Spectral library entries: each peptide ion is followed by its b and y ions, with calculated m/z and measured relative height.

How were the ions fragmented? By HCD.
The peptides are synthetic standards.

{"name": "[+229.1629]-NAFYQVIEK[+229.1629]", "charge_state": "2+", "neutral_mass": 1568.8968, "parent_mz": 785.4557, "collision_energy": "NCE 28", "peak_mz": [344.21,376.28,415.25,505.32,562.32,618.40,717.47,725.38,845.53,853.44,952.51,1008.59,1065.59,1155.66,1194.64,1226.70], "height": [65,100,82,69,87,74,50,52,42,59,47,42,27,26,23,16], "ann": ["b1","y1","b2","y2","b3","y3","y4","b4","y5","b5","b6","y6","b7","y7","b8","y8"]}

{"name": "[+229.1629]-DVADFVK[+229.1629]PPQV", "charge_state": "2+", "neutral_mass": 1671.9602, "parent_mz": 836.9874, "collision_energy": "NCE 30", "peak_mz": [246.14,343.20,345.20,440.25,444.27,515.30,617.37,630.33,665.89,777.40,778.45,797.51,876.47,896.58,1043.65,1158.67,1229.71,1233.72,1328.78], "height": [2,8,20,100,16,12,75,52,16,19,36,28,25,9,28,7,10,60,4], "ann": ["y2","y3","b1","y4","b2","b3","b7++","b4","b8++","b5","b10++","y5","b6","y6","y7","y8","y9","b7","y10"]}

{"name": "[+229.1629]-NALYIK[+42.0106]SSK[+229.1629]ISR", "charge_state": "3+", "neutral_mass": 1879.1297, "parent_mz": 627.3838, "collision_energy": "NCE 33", "peak_mz": [175.12,262.15,344.21,366.75,375.24,410.27,415.25,453.78,487.80,528.33,531.31,538.83,595.38,676.91,691.40,733.45,753.46,768.97,804.48,810.00,853.52,906.56,974.59,1076.66,1189.75,1352.81], "height": [87,18,54,6,13,15,47,24,8,94,6,30,32,40,100,34,46,54,52,26,73,31,10,18,13,9], "ann": ["y1","y2","b1","y4++","y3","y5++","b2","y6++","b6++","b3","b7++","y7++","y8++","y9++","b4","y10++","b9++","y11++","b5","b10++","b11++","y6","b6","y7","y8","y9"]}

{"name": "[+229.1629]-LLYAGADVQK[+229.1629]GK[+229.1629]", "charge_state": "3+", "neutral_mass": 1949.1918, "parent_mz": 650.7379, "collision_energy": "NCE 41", "peak_mz": [343.25,376.28,395.78,433.30,456.34,459.81,509.34,566.86,602.38,619.40,630.89,666.41,690.44,747.46,747.94,759.46,787.97,790.56,804.48,818.50,918.61,933.52,1017.68,1032.59,1132.71,1160.65,1203.75,1260.77,1331.80,1494.87,1607.95], "height": [100,15,8,44,70,11,55,7,4,42,17,23,21,20,28,5,2,15,21,9,10,44,7,8,7,7,3,10,10,4,1], "ann": ["b1","y1","y3++","y2","b2","y4++","y5++","y6++","y7++","b3","y8++","y9++","b4","b5","y10++","b10++","b11++","y3","y11++","b6","y4","b7","y5","b8","y6","b9","y7","y8","y9","y10","y11"]}